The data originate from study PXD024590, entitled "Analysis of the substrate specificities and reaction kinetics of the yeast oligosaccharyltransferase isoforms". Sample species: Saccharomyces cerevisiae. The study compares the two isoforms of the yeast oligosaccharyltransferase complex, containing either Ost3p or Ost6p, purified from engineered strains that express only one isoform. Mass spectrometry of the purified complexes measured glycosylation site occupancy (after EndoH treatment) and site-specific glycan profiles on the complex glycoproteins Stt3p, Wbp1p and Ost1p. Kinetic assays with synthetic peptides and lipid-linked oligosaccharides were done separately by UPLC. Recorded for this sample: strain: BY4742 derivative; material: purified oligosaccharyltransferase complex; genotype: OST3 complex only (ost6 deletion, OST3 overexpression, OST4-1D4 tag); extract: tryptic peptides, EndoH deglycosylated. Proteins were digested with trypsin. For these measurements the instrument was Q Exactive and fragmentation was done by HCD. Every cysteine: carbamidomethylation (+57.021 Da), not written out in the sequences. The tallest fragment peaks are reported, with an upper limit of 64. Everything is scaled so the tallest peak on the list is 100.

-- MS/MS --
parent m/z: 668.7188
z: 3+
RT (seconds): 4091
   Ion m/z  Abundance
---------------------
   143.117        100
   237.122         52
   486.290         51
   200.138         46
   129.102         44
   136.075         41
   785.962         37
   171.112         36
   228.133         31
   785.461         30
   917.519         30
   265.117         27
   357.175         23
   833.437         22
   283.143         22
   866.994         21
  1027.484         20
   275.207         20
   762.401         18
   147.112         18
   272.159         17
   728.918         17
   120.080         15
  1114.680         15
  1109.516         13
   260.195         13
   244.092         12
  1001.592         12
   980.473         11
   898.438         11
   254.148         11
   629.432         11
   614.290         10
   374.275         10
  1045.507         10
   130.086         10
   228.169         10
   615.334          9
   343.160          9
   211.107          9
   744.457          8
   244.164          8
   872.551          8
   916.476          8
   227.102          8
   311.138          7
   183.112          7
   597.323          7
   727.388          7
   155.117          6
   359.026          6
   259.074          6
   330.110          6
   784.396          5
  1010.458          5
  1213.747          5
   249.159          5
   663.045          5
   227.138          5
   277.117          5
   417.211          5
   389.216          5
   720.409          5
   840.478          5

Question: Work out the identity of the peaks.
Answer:
147.112 y1 +K
275.207 y2 +K
374.275 y3 +V
629.432 y6 +AAI
744.457 y7 +D
872.551 y8 +K
1001.592 y9 +E
1114.680 y10 +L
1213.747 y11 +V
728.918 y13++ +NE
785.461 y14++ +L
866.994 y15++ +Y
917.519 y16++ +T
171.112 b2 +GI
272.159 b3 +T
129.102 y1-H2O
130.086 y1-NH3
720.409 y13-NH3++
254.148 b3-H2O
417.211 b4-H2O
143.117 a2
244.164 a3
663.045 prec-NH3+++
228.169 int. VK
237.122 int. TY-CO
244.092 int. NE
265.117 int. TY
343.160 int. NEV
136.075 immonium Y
785.962 y14++ M+1

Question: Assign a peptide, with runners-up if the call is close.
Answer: GITYLNEVLEKDAAIVKK
Match confidence: confident
Looks chimeric with: NLEM(ox)AFEPEIK (2+, m/z 668.83): b2 228.133, y2 260.195, b3 357.175, y4 486.290, y5 615.334, y6 762.401, y7 833.437, y8 980.473, y9 1109.516